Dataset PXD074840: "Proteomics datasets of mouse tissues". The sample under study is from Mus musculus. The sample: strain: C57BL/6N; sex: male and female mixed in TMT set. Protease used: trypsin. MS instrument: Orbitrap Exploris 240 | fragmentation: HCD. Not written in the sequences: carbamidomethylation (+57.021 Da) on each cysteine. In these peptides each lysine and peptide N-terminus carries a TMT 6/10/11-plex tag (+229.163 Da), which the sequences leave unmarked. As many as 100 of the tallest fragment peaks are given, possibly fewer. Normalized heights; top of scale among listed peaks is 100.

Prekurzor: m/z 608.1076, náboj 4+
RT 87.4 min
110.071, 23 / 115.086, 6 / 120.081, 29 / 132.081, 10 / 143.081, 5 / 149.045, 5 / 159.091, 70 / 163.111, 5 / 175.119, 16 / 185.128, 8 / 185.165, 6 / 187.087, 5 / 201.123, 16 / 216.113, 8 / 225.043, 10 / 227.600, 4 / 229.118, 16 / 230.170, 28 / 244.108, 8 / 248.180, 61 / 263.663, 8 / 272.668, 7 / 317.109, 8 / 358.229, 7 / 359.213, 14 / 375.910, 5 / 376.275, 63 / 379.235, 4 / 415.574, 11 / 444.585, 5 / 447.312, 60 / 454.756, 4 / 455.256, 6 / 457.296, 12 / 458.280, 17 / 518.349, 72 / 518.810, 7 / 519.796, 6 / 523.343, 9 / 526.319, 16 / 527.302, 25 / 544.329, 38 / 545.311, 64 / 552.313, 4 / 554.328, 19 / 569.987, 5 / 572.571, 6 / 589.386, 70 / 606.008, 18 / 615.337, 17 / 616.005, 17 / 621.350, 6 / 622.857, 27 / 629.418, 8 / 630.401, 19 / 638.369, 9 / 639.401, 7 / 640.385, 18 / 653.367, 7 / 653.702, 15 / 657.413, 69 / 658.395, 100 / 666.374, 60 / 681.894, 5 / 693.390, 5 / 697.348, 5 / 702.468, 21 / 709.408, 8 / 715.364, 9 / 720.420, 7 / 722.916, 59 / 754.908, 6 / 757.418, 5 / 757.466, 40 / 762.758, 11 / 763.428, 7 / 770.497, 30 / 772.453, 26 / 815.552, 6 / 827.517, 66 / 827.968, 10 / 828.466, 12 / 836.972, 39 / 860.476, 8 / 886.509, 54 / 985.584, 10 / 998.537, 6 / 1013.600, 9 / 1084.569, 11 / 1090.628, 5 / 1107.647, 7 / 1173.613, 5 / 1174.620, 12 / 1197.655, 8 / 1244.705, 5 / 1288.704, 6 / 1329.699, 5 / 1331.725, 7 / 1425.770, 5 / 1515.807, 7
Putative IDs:
  QVSLLGWSDGGITALIAAAK (99%)
Mods: only the fixed ones | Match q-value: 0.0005 | Neutral mass: 2428.401 Da | Stretches of unproven order: S8-G11, I12-A14
Ion assignments: 159.091 (imm(W)), 230.170 (intact tag), 317.109 (int SDGG), 358.229 (b1+), 376.275 (y1+), 447.312 (y2+), 457.296 (b2+), 518.349 (y3+), 526.319 (b3-H2O+), 527.302 (b3-NH3+), 544.329 (b3+), 589.386 (y4+), 629.418 (a4+), 639.401 (b4-H2O+), 640.385 (b4-NH3+), 657.413 (b4+), 702.468 (y5+), 770.497 (b5+), 815.552 (y6+), 827.517 (b6+), 1013.600 (b7+), 1197.655 (b9-H2O+), 1329.699 (b11+)